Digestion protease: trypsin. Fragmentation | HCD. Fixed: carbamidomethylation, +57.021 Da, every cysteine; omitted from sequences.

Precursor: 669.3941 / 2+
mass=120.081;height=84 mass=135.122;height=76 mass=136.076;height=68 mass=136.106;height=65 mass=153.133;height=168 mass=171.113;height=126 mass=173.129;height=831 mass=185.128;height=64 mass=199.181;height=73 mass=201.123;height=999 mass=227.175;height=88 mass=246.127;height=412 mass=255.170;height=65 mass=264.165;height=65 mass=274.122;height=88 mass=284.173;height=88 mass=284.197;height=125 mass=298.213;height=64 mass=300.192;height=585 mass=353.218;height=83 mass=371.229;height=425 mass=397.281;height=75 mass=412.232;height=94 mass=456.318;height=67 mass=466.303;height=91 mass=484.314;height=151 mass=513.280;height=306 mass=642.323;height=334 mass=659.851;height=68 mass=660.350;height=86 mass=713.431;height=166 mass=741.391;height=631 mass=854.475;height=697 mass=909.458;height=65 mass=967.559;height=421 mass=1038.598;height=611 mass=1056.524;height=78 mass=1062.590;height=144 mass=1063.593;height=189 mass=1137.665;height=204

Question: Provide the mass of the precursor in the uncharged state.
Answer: 1336.774 Da [(m/z − 1.00728) × 2].

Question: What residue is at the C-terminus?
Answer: Lysine, written K.

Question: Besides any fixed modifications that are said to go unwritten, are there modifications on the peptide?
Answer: Yes. Modification(s): a heavy SILAC label on K12.

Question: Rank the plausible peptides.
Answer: {"SLVALLVETQMK[Label:13C(6)]": "99%"}

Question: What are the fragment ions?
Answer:
153.13  y1
284.17  y2
412.23  y3
513.28  y4
642.32  y5
741.39  y6
854.48  y7
967.56  y8
1038.60  y9
1137.67  y10
201.12  b2
300.19  b3
371.23  b4
484.31  b5
135.12  y1-H2O
136.11  y1-NH3
353.22  b4-H2O
466.30  b5-H2O
173.13  a2
456.32  a5
171.11  internal VA
185.13  internal AL
199.18  internal LL-CO
227.18  internal LL
284.20  internal LVA
298.21  internal ALL
397.28  internal LVAL

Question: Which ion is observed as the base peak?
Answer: The m/z 201.123 peak is b2, meaning the first 2 residues (SL), charge 1+.

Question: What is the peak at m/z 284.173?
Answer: The peak at m/z 284.173 comes from y2, that is, the last 2 residues (MK), charge 1+.